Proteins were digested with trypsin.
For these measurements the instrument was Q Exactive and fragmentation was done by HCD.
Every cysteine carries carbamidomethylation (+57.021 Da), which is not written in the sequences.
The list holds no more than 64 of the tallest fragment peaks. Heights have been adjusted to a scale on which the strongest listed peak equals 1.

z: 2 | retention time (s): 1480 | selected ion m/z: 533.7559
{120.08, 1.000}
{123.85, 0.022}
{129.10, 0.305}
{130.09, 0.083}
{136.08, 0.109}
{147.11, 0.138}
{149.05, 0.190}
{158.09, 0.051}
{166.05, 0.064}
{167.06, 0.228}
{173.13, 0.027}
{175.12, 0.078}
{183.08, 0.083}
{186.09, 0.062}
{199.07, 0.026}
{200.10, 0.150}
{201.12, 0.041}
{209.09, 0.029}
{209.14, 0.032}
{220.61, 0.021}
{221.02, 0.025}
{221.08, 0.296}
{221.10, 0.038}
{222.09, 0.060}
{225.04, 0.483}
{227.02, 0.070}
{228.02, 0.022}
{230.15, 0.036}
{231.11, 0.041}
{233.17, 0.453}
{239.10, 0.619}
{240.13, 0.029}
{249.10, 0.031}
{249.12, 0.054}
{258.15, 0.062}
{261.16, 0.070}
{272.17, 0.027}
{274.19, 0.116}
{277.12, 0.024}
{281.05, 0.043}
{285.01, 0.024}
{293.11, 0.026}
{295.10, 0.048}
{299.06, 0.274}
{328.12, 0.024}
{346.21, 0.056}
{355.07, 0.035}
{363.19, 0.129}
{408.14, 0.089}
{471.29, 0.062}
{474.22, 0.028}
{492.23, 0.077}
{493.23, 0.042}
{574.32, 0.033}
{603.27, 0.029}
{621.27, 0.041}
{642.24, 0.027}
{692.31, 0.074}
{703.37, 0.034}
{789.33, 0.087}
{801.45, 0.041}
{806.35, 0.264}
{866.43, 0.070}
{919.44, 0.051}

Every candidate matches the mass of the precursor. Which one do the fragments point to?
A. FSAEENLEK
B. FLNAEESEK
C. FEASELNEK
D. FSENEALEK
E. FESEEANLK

B
Tally of matched b and y ions: 2 for A, 8 for B, 3 for C, 3 for D and 5 for E.

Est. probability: 99%
Identified fragments:
imm F 120.08
a2 233.17
y1-H2O 129.10
y7 806.35
y1 147.11
y3 363.19
y7-NH3 789.33
y1-NH3 130.09
y4 492.23
y6 692.31
b2 261.16
y2-H2O 258.15
y8 919.44
y5 621.27
y5-H2O 603.27
y4-H2O 474.22